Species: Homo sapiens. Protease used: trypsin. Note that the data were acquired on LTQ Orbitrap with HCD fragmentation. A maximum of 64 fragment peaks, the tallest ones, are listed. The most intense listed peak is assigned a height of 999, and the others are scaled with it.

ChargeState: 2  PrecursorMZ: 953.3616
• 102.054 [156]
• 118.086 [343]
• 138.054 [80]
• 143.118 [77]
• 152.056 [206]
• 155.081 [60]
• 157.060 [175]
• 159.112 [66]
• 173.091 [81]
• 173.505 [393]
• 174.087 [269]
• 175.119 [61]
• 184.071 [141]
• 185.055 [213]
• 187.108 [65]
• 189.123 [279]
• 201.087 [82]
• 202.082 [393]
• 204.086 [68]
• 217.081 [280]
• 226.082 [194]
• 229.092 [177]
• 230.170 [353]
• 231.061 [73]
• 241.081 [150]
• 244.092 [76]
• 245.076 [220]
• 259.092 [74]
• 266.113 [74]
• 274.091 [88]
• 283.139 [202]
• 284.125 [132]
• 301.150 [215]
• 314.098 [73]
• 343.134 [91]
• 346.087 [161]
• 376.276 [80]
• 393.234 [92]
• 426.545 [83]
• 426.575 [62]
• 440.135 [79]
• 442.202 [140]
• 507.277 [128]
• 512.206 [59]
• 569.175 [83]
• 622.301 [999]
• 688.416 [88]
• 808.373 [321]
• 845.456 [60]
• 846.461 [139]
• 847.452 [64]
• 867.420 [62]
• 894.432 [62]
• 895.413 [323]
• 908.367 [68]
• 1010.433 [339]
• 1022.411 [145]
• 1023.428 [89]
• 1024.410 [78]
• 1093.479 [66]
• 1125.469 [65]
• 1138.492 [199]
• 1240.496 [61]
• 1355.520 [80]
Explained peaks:
* 393.234 = b_1
* 507.277 = b_2
* 622.301 = b_3
* 808.373 = b_4
* 895.413 = b_5
* 1010.433 = b_6
* 1125.469 = b_7
* 1240.496 = b_8
* 1355.520 = b_9
* 217.081 = y_2-H2O
* 867.420 = a_5
* 346.087 = internal DDD
* 102.054 = imm. E
* 230.170 = intact tag
Match: [TMT6plex]-YNDWSDDDDDSNES 99%
Modifications: a TMT 6/10/11-plex tag on the N-terminus | Chemical formula: C74[13C]4H105N18[15N]O37 | Explained intensity: 34% | Cleavages seen: 9 of 13 | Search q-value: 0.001 | Precursor neutral mass: 1904.709 Da | Peptide ends: one end was not made by the enzyme